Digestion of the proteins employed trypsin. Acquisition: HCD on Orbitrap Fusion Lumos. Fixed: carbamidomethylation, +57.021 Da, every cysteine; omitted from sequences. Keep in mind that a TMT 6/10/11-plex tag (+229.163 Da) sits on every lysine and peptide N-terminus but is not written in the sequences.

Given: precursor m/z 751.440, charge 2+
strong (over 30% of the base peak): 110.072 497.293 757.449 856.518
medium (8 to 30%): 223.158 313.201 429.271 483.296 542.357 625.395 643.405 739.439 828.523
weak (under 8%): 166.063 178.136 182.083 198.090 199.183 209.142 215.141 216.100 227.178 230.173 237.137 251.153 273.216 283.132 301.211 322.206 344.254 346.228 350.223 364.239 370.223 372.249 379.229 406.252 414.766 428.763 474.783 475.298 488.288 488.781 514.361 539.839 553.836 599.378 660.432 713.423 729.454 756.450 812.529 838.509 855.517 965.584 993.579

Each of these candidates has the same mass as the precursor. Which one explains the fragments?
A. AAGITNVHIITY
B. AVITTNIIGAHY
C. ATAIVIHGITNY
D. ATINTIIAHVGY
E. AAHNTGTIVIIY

Which one? A, AAGITNVHIITY. Matched b and y ions stand at 12 for A, 2 for B, 2 for C, 2 for D and 4 for E.

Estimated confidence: 99%
Ions assigned: 757.449 is b6, 856.518 is b7, 110.072 is immonium H, 497.293 is b8^2, 542.357 is b4, 828.523 is a7, 643.405 is b5, 429.271 is b3, 223.158 is internal-HI-CO, 625.395 is b5-H2O, 739.439 is b6-H2O, 729.454 is a6, 251.153 is internal-HI, 514.361 is a4, 301.211 is b1, 372.249 is b2, 553.836 is b9^2, 230.173 is cleaved tag, 216.100 is internal-TN, 283.132 is y2, 198.090 is internal-TN-H2O, 993.579 is b8, 273.216 is a1, 199.183 is internal-II-CO, 209.142 is internal-VH-CO, 488.781 is b8-NH3^2, 237.137 is internal-VH, 364.239 is internal-HII, 182.083 is y1, 488.288 is b8-H2O^2, 215.141 is internal-IT, 838.509 is b7-H2O, 350.223 is internal-VHI, 227.178 is internal-II, 965.584 is a8, 344.254 is a2